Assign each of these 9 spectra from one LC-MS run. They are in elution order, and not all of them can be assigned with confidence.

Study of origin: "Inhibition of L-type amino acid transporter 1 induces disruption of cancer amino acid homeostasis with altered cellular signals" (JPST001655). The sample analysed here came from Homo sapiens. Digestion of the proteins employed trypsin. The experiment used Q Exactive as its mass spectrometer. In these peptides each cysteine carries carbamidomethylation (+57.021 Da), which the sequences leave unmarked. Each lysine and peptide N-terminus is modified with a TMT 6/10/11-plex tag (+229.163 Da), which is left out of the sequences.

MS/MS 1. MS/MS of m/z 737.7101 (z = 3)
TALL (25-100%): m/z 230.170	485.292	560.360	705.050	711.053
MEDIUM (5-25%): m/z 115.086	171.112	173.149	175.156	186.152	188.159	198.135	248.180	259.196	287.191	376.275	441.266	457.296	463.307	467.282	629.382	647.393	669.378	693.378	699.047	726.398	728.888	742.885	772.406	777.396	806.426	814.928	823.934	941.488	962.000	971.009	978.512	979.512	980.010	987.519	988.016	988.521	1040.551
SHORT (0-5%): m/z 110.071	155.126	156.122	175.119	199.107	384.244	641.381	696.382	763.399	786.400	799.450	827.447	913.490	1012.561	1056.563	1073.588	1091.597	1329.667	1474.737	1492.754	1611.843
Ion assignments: internal PT-CO 171.112; internal PT 199.107; tag ion 230.170; a(1)+ 259.196; b(1)+ 287.191; y(1)+ 376.275; b(2)+ 384.244; a(3)+ 457.296; y(2)+ 463.307; b(3)-H2O+ 467.282; b(3)+ 485.292; y(3)+ 560.360; y(4)-H3PO4+ 629.382; a(5)+ 641.381; b(5)+ 669.378; parent-H3PO4+++ 705.050; b(6)+ 726.398; b(14)++ 742.885; b(15)-H3PO4++ 777.396; a(7)+ 799.450; y(15)-H3PO4++ 814.928; b(7)+ 827.447; a(8)+ 913.490; b(8)+ 941.488; a(9)+ 1012.561; b(9)+ 1040.551; y(9)-H3PO4+ 1073.588
Best match: GPTPSGTNVGSSGRS[Phospho]PSK
Reliability: 0.75
Other candidates: GPTPSGTNVGSS[Phospho]GRSPSK - 0.15; GPTPSGTNVGS[Phospho]SGRSPSK - 0.10
The doubt is over which residue is modified.
Taxon: Homo sapiens

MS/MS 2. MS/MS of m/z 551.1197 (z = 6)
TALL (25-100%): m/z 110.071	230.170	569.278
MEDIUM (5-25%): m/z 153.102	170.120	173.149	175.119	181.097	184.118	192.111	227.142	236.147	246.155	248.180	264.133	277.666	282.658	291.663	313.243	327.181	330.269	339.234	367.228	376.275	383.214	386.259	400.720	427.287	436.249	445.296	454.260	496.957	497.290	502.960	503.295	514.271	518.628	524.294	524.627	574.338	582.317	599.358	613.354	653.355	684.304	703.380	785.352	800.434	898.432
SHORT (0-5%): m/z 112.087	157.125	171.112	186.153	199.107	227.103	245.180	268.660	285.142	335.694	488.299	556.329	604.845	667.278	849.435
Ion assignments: imm(H) 110.071; imm(R-NH3) 112.087; internal TP-CO 171.112; y(1)+ 175.119; internal TP-H2O 181.097; b(1)++ 184.118; y(3)++ 192.111; internal TP 199.107; internal PE 227.103; tag ion 230.170; y(2)+ 246.155; b(3)-H2O++ 282.658; y(5)++ 285.142; b(3)++ 291.663; b(4)++ 327.181; a(1)+ 339.234; b(1)+ 367.228; y(3)+ 383.214; internal SK-H2O 427.287; b(2)-H2O+ 436.249; internal SK 445.296; b(2)+ 454.260; internal KTD-H2O 556.329; y(5)+ 569.278; internal KTD 574.338; b(3)+ 582.317; b(7)-NH3++ 604.845; b(7)++ 613.354; b(4)+ 653.355; y(6)-NH3+ 667.278; y(6)+ 684.304; internal EKTD 703.380; y(7)+ 785.352; internal PEKTD 800.434; y(13)++ 849.435; y(8)+ 898.432
Best match: HSQAQSKPT[Phospho]TPEKTDLTN[Deamidated]GEHAR
Reliability: 0.90
PTMs: phosphorylation on T9 and deamidation on N18
Explained intensity: 70%
Bonds covered: 13 of 22
Taxon: Homo sapiens

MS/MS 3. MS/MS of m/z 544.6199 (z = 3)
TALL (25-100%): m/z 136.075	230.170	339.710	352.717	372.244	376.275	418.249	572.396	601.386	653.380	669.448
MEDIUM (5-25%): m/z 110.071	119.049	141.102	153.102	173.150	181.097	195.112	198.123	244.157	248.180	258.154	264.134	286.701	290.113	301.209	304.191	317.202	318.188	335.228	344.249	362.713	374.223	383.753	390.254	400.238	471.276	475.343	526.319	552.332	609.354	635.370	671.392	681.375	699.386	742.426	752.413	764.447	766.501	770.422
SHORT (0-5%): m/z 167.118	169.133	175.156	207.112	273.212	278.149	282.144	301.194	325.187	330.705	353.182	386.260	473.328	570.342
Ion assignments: imm(Y) 136.075; internal PP-CO 167.118; internal PP 195.112; tag ion 230.170; internal PPS-H2O 264.134; internal PPS 282.144; y(4)-H3PO4++ 301.194; b(1)+ 317.202; internal PPSA 353.182; y(1)+ 376.275; a(2)+ 390.254; b(2)-H2O+ 400.238; b(2)+ 418.249; y(2)+ 475.343; y(4)-H3PO4+ 601.386; a(5)+ 671.392; b(5)-H2O+ 681.375; b(5)+ 699.386; a(6)+ 742.426; b(6)-H2O+ 752.413; y(5)-H3PO4+ 764.447; b(6)+ 770.422
Best match: STPPSAYGS[Phospho]VK
Reliability: 0.99
PTMs: phosphorylation on S9
Explained intensity: 50%
Bonds covered: 6 of 10

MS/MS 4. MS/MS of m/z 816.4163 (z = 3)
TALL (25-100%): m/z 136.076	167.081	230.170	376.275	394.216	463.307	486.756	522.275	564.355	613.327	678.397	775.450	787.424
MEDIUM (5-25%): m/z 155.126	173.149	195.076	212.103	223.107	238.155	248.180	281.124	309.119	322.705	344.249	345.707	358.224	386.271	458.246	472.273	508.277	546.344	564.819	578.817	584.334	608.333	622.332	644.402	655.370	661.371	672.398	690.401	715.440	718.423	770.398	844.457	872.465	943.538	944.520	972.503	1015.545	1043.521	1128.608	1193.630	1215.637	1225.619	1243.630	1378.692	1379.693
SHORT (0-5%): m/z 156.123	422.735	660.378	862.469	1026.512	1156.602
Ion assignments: imm(Y) 136.076; internal PN 212.103; tag ion 230.170; y(1)+ 376.275; b(1)+ 386.271; b(5)++ 394.216; b(7)++ 458.246; y(2)+ 463.307; y(7)-H2O++ 472.273; b(8)++ 486.756; b(9)++ 522.275; y(3)-H2O+ 546.344; y(3)+ 564.355; b(10)++ 578.817; b(3)-NH3+ 584.334; b(11)-H3PO4++ 613.327; a(4)+ 644.402; b(4)-NH3+ 655.370; y(4)-NH3+ 661.371; b(4)+ 672.398; y(4)+ 678.397; b(5)-NH3+ 770.398; y(5)+ 775.450; b(5)+ 787.424; y(7)-H2O+ 943.538; y(7)-NH3+ 944.520; b(8)+ 972.503; b(9)-NH3+ 1026.512; y(9)-H3PO4+ 1193.630
Best match: RSQAN[Deamidated]GAGALS[Phospho]YVSPNTSK
Reliability: 0.90
PTMs: deamidation on N5 and phosphorylation on S11
Explained intensity: 67%
Bonds covered: 12 of 18
Taxon: Homo sapiens

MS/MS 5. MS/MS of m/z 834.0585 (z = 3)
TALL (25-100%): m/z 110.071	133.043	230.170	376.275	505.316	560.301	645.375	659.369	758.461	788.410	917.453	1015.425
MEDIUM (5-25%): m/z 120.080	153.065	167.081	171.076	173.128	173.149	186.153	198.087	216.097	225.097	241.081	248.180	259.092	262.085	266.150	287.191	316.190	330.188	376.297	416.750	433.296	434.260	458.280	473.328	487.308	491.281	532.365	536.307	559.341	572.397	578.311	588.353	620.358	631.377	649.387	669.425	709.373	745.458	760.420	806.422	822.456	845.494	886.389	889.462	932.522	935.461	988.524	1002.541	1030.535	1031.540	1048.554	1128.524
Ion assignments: imm(F) 120.080; imm(C(cam)) 133.043; tag ion 230.170; b(1)+ 287.191; y(1)+ 376.275; b(2)+ 434.260; y(2)-H2O+ 487.308; b(3)+ 491.281; y(2)+ 505.316; b(4)-H3PO4+ 560.301; y(3)-CH4SO+ 588.353; y(4)-CH4SO+ 645.375; b(5)-H3PO4+ 659.369; y(4)+ 709.373; y(5)-CH4SO+ 758.461; b(6)-H3PO4+ 788.410; y(5)+ 822.456; y(6)-CH4SO+ 845.494; b(6)+ 886.389; b(7)-H3PO4+ 917.453; y(7)-CH4SO+ 932.522; b(7)+ 1015.425; b(8)-H3PO4+ 1030.535; b(8)-H3PO4+ iso1 1031.540; b(8)+ 1128.524
Best match: GFGS[Phospho]VEELCTNSSLGM[Oxidation]EK as its M+1 isotope
Reliability: 0.98
PTMs: phosphorylation on S4 and oxidation on M16
Explained intensity: 61%
Bonds covered: 10 of 17
Taxon: Homo sapiens

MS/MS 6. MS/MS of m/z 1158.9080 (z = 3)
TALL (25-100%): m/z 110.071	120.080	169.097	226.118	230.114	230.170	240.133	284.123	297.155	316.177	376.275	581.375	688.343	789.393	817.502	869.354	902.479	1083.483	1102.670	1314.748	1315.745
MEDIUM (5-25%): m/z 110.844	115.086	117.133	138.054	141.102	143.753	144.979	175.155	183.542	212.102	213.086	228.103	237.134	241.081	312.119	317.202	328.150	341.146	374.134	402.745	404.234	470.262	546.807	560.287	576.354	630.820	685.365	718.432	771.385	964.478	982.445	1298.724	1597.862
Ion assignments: imm(H) 110.071; imm(F) 120.080; tag ion 230.170; internal APA 240.133; internal PAD 284.123; b(1)+ 317.202; b(2)+ 404.234; b(4)-H3PO4+ 560.287; y(5)+ 581.375; b(5)-H3PO4+ 688.343; y(6)+ 718.432; b(6)-H3PO4+ 789.393; y(7)+ 817.502; b(6)-H2O+ 869.354; b(7)-H3PO4+ 902.479; b(7)-H2O+ 982.445; b(8)-H2O+ 1083.483; y(10)+ 1102.670; y(12)+ 1314.748; y(12)+ iso1 1315.745; y(15)+ 1597.862
Best match: SSSS[Phospho]QTLTQFDSNIAPADPDTAIVHPVPIR as its M+1 isotope
Reliability: 0.45
Other candidates: SSS[Phospho]SQTLTQFDSNIAPADPDTAIVHPVPIR as its M+1 isotope - 0.30; SSS[Phospho]SQTLTQFDSN[Deamidated]IAPADPDTAIVHPVPIR - 0.05
Taxon: Homo sapiens

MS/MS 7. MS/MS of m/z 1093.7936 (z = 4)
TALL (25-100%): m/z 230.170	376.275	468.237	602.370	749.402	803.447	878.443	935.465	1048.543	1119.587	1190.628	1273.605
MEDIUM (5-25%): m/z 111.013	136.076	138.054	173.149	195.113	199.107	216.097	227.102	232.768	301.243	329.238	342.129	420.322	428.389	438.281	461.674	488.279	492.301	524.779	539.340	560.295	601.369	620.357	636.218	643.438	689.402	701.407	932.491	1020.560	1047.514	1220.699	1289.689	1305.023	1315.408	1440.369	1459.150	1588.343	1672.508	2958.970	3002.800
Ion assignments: imm(Y) 136.076; internal PP 195.113; internal TP 199.107; internal SQ 216.097; internal PE 227.102; tag ion 230.170; a(1)+ 301.243; b(1)+ 329.238; internal PED 342.129; y(1)+ 376.275; internal PALR 438.281; b(2)+ 492.301; y(3)+ 602.370; b(3)+ 620.357; y(4)+ 689.402; b(4)+ 749.402; y(6)+ 803.447; b(5)+ 878.443; y(7)+ 932.491; b(6)+ 935.465; a(7)+ 1020.560; y(8)+ 1047.514; b(7)+ 1048.543; b(8)+ 1119.587; b(9)+ 1190.628; y(10)+ 1273.605; b(10)+ 1289.689
Best match: VYQEEGLAAVCTPALRPPS[Phospho]PGPVLSQAPEDEGGSPEK as its M+1 isotope
Reliability: 0.45
Other candidates: VYQEEGLAAVCT[Phospho]PALRPPSPGPVLSQAPEDEGGSPEK as its M+1 isotope - 0.30; VYQEEGLAAVCTPALRPPSPGPVLS[Phospho]QAPEDEGGSPEK as its M+1 isotope - 0.10
The doubt is over which residue is modified.
Taxon: Homo sapiens

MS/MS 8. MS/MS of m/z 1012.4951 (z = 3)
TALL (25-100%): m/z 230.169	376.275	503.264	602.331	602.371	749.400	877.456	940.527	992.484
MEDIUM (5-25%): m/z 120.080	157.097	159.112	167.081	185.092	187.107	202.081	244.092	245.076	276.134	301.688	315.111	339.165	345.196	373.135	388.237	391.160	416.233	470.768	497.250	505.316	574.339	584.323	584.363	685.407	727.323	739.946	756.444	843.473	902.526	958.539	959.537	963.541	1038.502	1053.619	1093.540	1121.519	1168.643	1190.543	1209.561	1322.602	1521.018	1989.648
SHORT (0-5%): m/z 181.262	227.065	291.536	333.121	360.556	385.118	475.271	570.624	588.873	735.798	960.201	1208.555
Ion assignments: imm(F) 120.080; internal PS-CO 157.097; internal SV-CO 159.112; internal PS-H2O 167.081; internal PS 185.092; internal SV 187.107; internal SN 202.081; internal DE-H2O 227.065; tag ion 230.169; internal QD 244.092; internal DE 245.076; internal FQ 276.134; y(3)++ 301.688; b(1)+ 345.196; internal QDE 373.135; y(1)+ 376.275; a(2)+ 388.237; internal FQD 391.160; b(2)+ 416.233; y(7)-H3PO4++ 470.768; a(3)+ 475.271; b(3)+ 503.264; y(2)+ 505.316; a(4)+ 574.339; b(4)-H2O+ 584.323; y(3)-H2O+ 584.363; b(4)+ 602.331; y(3)+ 602.371; y(4)-H3PO4+ 685.407; b(5)+ 749.400; y(5)-H3PO4+ 756.444; y(6)-H3PO4+ 843.473; b(6)+ 877.456; y(7)-H3PO4+ 940.527; b(7)+ 992.484; y(7)+ 1038.502; y(8)-H3PO4+ 1053.619; b(8)+ 1121.519; y(9)-H3PO4+ 1168.643; b(9)-H2O+ 1190.543; b(9)+ 1208.555; b(9)+ iso1 1209.561; b(10)+ 1322.602
Best match: DASVFQDESNM[Oxidation]SVLDIPSAT[Phospho]PEK as its M+1 isotope
Reliability: 0.99
PTMs: oxidation on M11 and phosphorylation on T20
Explained intensity: 85%
Bonds covered: 14 of 22
Taxon: Homo sapiens

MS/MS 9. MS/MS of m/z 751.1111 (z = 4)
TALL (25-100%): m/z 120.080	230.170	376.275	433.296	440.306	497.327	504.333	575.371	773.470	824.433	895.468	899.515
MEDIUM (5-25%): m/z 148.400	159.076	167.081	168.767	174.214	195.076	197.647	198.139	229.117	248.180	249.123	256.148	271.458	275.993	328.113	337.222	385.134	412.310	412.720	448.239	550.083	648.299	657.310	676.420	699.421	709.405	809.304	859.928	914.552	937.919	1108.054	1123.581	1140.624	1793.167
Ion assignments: imm(F) 120.080; internal ID 229.117; tag ion 230.170; internal FT 249.123; internal PDD 328.113; y(1)+ 376.275; internal GPDD 385.134; a(2)+ 412.310; y(2)+ 433.296; b(2)+ 440.306; b(3)+ 497.327; y(3)+ 504.333; y(4)+ 575.371; y(5)+ 676.420; b(5)+ 709.405; y(6)+ 773.470; b(6)+ 824.433; b(7)+ 895.468; y(8)-H3PO4+ 899.515; b(9)+ 1123.581
Best match: PIGPDDAIDALSSDFTCGS[Phospho]PTAAGK
Reliability: 0.95
PTMs: phosphorylation on S19
Explained intensity: 71%
Bonds covered: 12 of 24
Taxon: Homo sapiens